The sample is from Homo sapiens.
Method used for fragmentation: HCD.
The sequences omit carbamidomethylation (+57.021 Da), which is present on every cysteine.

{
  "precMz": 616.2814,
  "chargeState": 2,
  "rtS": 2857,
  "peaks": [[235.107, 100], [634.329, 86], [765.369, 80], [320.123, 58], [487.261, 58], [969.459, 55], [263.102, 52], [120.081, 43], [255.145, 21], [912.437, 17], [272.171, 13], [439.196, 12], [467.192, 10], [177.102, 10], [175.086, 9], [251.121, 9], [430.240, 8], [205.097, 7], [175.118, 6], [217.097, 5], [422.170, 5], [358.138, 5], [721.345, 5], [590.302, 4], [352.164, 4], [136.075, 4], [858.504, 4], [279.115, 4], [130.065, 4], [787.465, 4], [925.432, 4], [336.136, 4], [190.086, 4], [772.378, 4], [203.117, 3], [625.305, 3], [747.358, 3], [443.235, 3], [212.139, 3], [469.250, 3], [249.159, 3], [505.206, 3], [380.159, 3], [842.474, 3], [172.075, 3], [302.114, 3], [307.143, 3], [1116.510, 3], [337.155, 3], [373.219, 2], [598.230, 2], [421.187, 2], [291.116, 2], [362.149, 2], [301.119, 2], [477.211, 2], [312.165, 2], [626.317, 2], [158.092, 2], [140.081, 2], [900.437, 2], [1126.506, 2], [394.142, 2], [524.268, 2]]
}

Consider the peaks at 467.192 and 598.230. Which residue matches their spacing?
Difference 131.038, in line with methionine (M) (residue mass 131.040).

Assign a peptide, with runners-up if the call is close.
DFGFMFGGTPR (firm)

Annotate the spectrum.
{"y1 +R": 175.12, "y2 +P": 272.17, "y3 +T": 373.22, "y4 +G": 430.24, "y5 +G": 487.26, "y6 +F": 634.33, "y7 +M": 765.37, "y8 +F": 912.44, "y9 +G": 969.46, "b2 +DF": 263.10, "b3 +G": 320.12, "b4 +F": 467.19, "b5 +M": 598.23, "y1-NH3": 158.09, "y2-NH3": 255.15, "y5-H2O": 469.25, "y7-H2O": 747.36, "b3-H2O": 302.11, "a2": 235.11, "a4": 439.20, "internal-FG-CO": 177.10, "internal-FG": 205.10, "internal-FM-CO": 251.12, "internal-FM": 279.12, "internal-GFM": 336.14, "internal-FGF": 352.16, "Imm-F": 120.08}

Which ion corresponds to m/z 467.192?
mz=467.192; ion=b4; description=the first 4 residues (DFGF), charge 1+

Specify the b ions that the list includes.
b2, b3, b4 and b5.